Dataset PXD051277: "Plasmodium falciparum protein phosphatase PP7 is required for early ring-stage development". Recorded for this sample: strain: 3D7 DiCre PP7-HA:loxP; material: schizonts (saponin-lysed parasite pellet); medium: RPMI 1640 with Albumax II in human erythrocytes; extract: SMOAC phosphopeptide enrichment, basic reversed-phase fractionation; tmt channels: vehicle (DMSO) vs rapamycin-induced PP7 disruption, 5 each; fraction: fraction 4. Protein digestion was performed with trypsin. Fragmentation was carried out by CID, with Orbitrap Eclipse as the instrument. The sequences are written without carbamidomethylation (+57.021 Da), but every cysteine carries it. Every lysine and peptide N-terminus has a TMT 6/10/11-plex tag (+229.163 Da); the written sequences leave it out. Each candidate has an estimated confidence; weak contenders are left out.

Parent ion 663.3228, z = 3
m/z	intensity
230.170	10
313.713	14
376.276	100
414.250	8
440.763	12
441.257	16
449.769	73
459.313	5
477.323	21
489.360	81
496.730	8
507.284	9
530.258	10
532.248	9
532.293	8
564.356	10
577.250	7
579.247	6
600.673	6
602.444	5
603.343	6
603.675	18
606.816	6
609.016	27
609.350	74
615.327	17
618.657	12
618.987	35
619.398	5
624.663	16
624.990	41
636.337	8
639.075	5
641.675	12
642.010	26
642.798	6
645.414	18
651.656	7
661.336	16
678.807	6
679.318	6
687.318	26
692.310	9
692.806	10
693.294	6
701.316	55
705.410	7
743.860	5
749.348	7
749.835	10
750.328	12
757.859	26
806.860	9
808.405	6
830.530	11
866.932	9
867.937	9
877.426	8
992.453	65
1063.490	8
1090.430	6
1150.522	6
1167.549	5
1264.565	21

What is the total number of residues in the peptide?
Peptide length = 13 residues.

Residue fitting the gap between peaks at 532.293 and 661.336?
Taking the difference yields 129.043, in agreement with glutamate (E), residue mass 129.043.

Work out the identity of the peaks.
230.170 [cleaved tag]; 313.713 [y3^2]; 376.276 [y1]; 414.250 [y5^2]; 440.763 [y6-18^2]; 441.257 [y6-17^2]; 449.769 [y6^2]; 489.360 [y2]; 507.284 [y7^2]; 532.293 [b3]; 615.327 [y9-98^2]; 661.336 [b4]; 701.316 [b11-98^2]; 757.859 [b12-98^2]; 808.405 [b5]; 877.426 [b6-98]; 992.453 [b7-98]; 1063.490 [b8-98]; 1090.430 [b7]; 1150.522 [b9-98]; 1264.565 [b10-98]

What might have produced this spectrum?
SSQEFS[Phospho]DASNHIK, high

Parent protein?
Multidrug resistance protein 2 (PF3D7_1447900, Q8IKZ6), residues 971 to 983.